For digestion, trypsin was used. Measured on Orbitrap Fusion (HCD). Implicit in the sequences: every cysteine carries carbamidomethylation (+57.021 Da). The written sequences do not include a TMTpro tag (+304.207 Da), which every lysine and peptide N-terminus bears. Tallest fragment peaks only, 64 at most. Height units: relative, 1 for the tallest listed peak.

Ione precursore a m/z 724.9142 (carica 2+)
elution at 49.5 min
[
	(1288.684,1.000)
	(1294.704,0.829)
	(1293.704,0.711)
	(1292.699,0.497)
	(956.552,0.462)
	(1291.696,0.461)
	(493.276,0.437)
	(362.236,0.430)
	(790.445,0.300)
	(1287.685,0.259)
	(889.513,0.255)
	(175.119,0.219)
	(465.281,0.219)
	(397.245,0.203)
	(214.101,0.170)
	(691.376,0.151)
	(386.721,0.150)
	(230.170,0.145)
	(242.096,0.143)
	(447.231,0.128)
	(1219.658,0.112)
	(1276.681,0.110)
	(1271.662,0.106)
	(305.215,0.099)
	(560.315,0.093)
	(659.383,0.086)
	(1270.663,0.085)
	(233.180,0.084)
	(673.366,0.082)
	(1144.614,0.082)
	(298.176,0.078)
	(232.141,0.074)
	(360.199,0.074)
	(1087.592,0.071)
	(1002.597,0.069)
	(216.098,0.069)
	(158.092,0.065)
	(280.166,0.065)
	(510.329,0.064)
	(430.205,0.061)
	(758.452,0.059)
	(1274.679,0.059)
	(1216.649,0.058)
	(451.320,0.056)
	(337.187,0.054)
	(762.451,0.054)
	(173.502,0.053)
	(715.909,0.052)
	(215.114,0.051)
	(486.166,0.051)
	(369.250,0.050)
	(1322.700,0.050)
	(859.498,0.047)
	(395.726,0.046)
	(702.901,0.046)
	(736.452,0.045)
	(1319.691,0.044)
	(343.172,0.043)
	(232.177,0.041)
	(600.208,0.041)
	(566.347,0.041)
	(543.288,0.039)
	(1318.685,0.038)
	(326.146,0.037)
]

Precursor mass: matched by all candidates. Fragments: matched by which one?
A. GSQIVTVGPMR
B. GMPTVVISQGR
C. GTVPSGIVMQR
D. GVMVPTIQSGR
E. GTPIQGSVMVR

B, which is GMPTVVISQGR.

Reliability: 99%
Fragment annotation: 175.119 [y1]; 232.141 [y2]; 360.199 [y3]; 447.231 [y4]; 560.315 [y5]; 659.383 [y6]; 758.452 [y7]; 859.498 [y8]; 956.552 [y9]; 1087.592 [y10]; 362.236 [b1]; 493.276 [b2]; 691.376 [b4]; 790.445 [b5]; 889.513 [b6]; 1002.597 [b7]; 158.092 [y1-NH3]; 215.114 [y2-NH3]; 343.172 [y3-NH3]; 430.205 [y4-NH3]; 543.288 [y5-NH3]; 673.366 [b4-H2O]; 465.281 [a2]; 762.451 [a5]; 715.909 [p-H2O^2]; 280.166 [internal PTV-H2O]; 298.176 [internal PTV]; 397.245 [internal PTVV]; 510.329 [internal PTVVI]; 305.215 [intact tag]